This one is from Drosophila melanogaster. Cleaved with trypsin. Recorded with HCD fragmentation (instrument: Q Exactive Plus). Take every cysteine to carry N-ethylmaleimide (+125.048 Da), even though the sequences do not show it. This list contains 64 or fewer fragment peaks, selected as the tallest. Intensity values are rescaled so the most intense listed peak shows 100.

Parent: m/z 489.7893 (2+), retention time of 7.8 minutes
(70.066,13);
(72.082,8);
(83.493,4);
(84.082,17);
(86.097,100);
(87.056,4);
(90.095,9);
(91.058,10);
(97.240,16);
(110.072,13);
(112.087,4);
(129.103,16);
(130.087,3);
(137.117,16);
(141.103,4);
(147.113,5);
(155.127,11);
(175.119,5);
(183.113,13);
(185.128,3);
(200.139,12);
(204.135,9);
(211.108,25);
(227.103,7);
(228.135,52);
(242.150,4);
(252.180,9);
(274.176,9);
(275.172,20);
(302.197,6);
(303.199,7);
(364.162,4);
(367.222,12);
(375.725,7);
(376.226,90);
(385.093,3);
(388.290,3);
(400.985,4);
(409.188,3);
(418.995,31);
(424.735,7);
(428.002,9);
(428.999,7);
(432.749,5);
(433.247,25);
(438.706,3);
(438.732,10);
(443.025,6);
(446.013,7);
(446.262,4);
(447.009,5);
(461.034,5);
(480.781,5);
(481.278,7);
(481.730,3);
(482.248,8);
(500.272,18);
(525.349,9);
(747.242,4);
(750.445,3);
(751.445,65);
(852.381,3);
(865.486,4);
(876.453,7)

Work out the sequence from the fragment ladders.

The precursor ion (m/z 489.7893, charge 2+) has a neutral mass of 977.564 Da.

y ladder from the C-terminus, baseline water + proton = 19.018:
y1 155.127: +136.109 = K(+8.01)
y2 252.180: +97.053 = P
y3 388.290: +136.110 = K(+8.01)
y4 525.349: +137.059 = H
y6 751.445: +226.096 = a gap that fits E + P (order open)
y7 865.486: +114.041 = N
Last y ion to whole peptide (MH+): 113.09 = L/I

Result: LN<226.096>HK[Label:13C(6)15N(2)]PK[Label:13C(6)15N(2)], incomplete where a mass is shown. L stands for leucine or isoleucine, which have the same mass.

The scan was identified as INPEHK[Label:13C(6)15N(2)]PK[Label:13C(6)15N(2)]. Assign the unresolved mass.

226.096: PE, 226.095 by calculation
Whole peptide: calculated 977.563 Da, measured 977.564.

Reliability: 99%
Ions assigned:
155.127 → y1
252.180 → y2
388.290 → y3
525.349 → y4
751.445 → y6
376.226 → y6++
865.486 → y7
433.247 → y7++
228.135 → b2
137.117 → y1-H2O
367.222 → y6-H2O++
424.735 → y7-NH3++
211.108 → b2-NH3
200.139 → a2
480.781 → precursor-H2O++
481.278 → precursor-NH3++
227.103 → int. PE
274.176 → int. HK[Label:13C(6)15N(2)]
364.162 → int. PEH
500.272 → int. PEHK[Label:13C(6)15N(2)]
70.066 → immonium P
86.097 → immonium L/I
87.056 → immonium N
110.072 → immonium H